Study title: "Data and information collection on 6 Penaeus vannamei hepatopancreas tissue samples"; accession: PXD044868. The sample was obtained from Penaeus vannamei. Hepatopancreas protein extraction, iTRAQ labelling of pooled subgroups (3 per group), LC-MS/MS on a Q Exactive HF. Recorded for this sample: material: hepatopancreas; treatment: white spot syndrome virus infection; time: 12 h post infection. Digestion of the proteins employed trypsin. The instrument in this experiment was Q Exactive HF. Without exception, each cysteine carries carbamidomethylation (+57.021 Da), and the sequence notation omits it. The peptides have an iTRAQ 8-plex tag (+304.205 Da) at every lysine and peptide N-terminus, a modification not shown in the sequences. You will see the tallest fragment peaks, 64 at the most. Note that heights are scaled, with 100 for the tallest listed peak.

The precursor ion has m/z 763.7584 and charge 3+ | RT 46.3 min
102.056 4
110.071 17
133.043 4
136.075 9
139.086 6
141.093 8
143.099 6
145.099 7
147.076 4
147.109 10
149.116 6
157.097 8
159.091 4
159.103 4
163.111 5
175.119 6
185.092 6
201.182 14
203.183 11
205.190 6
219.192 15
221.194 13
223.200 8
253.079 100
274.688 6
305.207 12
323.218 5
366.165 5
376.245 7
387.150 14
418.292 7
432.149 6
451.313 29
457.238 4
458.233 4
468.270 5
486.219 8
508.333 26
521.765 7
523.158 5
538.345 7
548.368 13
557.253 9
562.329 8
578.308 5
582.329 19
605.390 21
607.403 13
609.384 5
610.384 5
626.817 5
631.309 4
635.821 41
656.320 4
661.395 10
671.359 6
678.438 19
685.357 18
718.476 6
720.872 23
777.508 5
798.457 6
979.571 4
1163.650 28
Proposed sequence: AWVHN[+0.9840]ELDVAMIGPK [almost certain]
PTMs: deamidation on N5; Monoisotopic mass: 2288.2448 Da; Share of listed intensity explained: 33%; Bonds covered: 14 of 14; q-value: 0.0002; Order not fixed by the main ion series: none
Fragment annotation:
102.056 4 imm E
110.071 17 imm H
133.043 4 ?
136.075 9 ?
139.086 6 ?
141.093 8 ?
143.099 6 ?
145.099 7 ?
147.076 4 ?
147.109 10 ?
149.116 6 ?
157.097 8 ?
159.091 4 imm W
159.103 4 ?
163.111 5 ?
175.119 6 ?
185.092 6 ?
201.182 14 ?
203.183 11 ?
205.190 6 ?
219.192 15 ?
221.194 13 ?
223.200 8 ?
253.079 100 ?
274.688 6 y2^2
305.207 12 ?
323.218 5 ?
366.165 5 ?
376.245 7 b1
387.150 14 ?
418.292 7 ?
432.149 6 ?
451.313 29 y1
457.238 4 b5^2
458.233 4 ?
468.270 5 ?
486.219 8 ?
508.333 26 ?
521.765 7 b6^2
523.158 5 ?
538.345 7 ?
548.368 13 y2
557.253 9 ?
562.329 8 b2
578.308 5 b7^2
582.329 19 ?
605.390 21 y3
607.403 13 ?
609.384 5 ?
610.384 5 ?
626.817 5 b8-H2O^2
631.309 4 ?
635.821 41 b8^2
656.320 4 ?
661.395 10 b3
671.359 6 ?
678.438 19 ?
685.357 18 b9^2
718.476 6 y4
720.872 23 b10^2
777.508 5 ?
798.457 6 b4
979.571 4 ?
1163.650 28 ?